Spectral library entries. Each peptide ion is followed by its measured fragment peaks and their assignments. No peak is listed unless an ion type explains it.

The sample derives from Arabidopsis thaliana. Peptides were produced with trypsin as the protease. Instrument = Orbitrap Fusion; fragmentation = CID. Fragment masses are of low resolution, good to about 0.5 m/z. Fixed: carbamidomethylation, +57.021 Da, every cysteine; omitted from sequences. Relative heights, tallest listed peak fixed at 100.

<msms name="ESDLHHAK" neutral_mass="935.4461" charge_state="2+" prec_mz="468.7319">
<m_z>355.11 404.45 459.71 492.27</m_z>
<relInt>6.5 2.6 100.0 2.1</relInt>
<ion>"y3" "y7 2+" "parent-H2O 2+" "y4"</ion>
</msms>
P(correct): 99%

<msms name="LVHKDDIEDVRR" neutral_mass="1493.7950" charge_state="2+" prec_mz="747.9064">
<m_z>430.38 545.28 641.91 691.24 708.34 739.31 787.36 902.43 950.53 1065.64</m_z>
<relInt>29.4 32.8 72.2 45.0 71.2 100.0 81.3 38.0 24.7 25.1</relInt>
<ion>"y3" "y4" "y10 2+" "b6-NH3 or y11 2+" "b6" "parent-H2O 2+" "y6" "y7" "b8" "b9"</ion>
</msms>
P(correct): 99%